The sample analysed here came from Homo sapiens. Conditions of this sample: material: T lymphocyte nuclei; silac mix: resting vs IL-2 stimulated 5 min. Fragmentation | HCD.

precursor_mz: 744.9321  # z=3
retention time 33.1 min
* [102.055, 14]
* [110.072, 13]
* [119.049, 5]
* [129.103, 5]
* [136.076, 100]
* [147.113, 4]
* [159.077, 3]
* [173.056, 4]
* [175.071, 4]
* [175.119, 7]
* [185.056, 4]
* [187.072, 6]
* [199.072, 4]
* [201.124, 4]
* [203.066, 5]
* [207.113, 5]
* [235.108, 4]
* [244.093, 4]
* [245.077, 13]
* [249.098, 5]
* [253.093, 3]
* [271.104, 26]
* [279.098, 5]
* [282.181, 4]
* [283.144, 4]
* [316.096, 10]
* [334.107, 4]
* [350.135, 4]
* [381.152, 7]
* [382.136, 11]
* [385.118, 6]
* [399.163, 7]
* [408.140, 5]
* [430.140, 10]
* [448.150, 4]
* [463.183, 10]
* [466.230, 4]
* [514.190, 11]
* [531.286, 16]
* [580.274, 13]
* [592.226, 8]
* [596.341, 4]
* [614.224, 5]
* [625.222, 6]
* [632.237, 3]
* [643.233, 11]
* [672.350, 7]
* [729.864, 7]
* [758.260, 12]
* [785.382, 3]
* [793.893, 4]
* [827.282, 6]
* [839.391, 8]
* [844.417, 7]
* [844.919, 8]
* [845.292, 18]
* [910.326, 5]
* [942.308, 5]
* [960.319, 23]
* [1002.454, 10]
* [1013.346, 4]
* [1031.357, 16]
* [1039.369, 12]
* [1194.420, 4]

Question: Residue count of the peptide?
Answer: A total of 19 residues.

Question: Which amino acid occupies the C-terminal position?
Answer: Aspartate [D].

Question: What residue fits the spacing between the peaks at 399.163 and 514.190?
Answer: Between the peaks lies a gap of 115.027, matching aspartate (D), for which the residue mass is 115.027.

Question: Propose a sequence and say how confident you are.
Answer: EGM[Oxidation]NPSYDEYADSDEDQHD [99%]

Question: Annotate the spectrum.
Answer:
y2: 271.104
y3: 399.163
y4: 514.190
y5: 643.233
y6: 758.260
y7: 845.292
y8: 960.319
y9: 1031.357
y10: 1194.420
b2: 187.072
b3: 334.107
b4: 448.150
b6: 632.237
b8: 910.326
b9: 1039.369
y2-H2O: 253.093
y3-H2O: 381.152
y3-NH3: 382.136
y5-H2O: 625.222
y7-H2O: 827.282
y8-H2O: 942.308
y9-H2O: 1013.346
b3-H2O: 316.096
b4-H2O: 430.140
b6-H2O: 614.224
a1: 102.055
a2: 159.077
int DS-CO: 175.071
int DS-H2O: 185.056
int DS: 203.066
int YA-CO: 207.113
int YA: 235.108
int DQ: 244.093
int DE: 245.077
int YD: 279.098
int YAD: 350.135
int YDE: 408.140
int PSYD: 463.183
int PSYDE: 592.226
Imm-H: 110.072
Imm-Y: 136.076